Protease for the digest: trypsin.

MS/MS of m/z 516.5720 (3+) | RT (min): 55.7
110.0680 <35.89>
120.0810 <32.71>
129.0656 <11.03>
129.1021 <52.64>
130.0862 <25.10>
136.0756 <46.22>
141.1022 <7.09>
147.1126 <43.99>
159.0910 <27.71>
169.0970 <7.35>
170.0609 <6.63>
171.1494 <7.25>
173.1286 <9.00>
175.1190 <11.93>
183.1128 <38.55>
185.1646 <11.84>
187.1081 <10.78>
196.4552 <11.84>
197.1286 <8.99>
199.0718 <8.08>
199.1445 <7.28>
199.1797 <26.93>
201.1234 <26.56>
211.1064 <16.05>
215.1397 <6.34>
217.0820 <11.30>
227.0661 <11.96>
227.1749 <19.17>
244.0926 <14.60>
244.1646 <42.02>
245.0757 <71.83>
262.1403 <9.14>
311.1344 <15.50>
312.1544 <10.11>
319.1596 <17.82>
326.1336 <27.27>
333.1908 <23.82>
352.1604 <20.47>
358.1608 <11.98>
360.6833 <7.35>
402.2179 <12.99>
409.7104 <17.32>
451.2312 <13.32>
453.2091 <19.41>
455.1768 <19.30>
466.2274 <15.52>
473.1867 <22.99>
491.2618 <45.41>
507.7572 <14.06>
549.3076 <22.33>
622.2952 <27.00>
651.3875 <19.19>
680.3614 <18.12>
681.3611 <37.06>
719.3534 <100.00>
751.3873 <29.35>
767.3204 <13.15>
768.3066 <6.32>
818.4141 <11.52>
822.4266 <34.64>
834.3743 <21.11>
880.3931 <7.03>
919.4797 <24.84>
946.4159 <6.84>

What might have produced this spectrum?
EVDEIQDPMGTWK
Posterior probability: 99%
Other possibilities: none close

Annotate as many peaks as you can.
129.10 = y(1)-H2O | 130.09 = y(1)-NH3 | 147.11 = y(1) | 159.09 = imm(W) | 201.12 = a(2) | 211.11 = b(2)-H2O | 326.13 = b(3)-H2O | 333.19 = y(2) | 358.16 = int DEI | 455.18 = b(4)-H2O | 473.19 = b(4) | 491.26 = y(4) | 622.30 = y(5) | 719.35 = y(6) | 834.37 = y(7)